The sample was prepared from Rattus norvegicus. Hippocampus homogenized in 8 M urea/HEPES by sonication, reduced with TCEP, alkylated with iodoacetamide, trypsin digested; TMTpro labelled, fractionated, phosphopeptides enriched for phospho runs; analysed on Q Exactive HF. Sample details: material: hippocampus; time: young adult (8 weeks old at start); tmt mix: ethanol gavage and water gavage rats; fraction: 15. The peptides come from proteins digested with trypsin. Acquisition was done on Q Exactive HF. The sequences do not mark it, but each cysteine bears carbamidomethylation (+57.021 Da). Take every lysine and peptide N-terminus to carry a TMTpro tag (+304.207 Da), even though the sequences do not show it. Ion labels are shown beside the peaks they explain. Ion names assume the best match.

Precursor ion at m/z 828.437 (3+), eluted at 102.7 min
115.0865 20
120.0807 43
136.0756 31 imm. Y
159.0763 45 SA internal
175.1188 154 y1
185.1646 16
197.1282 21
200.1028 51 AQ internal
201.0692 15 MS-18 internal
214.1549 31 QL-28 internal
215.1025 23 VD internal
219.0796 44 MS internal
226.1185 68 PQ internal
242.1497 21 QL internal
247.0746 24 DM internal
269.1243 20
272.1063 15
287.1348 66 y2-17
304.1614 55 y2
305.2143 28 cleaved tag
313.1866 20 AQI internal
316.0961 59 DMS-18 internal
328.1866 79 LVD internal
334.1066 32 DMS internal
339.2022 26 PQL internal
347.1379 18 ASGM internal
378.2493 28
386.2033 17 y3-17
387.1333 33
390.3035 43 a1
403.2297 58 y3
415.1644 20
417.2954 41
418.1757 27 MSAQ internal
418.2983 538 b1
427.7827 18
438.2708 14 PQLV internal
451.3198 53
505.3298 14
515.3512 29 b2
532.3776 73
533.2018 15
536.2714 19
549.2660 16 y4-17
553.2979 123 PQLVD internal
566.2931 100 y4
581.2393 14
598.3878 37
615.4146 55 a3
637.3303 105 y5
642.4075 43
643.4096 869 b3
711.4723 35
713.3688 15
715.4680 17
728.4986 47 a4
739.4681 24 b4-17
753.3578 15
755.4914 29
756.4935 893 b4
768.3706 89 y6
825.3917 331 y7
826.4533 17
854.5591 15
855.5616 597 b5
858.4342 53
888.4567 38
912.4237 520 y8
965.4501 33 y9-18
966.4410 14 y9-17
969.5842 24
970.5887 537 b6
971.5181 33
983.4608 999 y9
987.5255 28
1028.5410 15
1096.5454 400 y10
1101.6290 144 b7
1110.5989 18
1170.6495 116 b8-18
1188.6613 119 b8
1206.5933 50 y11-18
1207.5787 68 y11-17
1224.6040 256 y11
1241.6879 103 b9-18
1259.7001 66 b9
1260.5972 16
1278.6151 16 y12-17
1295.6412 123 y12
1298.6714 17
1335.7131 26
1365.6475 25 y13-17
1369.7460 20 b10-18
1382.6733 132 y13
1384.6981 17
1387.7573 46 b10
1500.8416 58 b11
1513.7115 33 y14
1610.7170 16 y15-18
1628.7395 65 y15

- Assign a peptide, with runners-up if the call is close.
  LPQLVDMSAQIASGMAYVER
Confidence: 0.99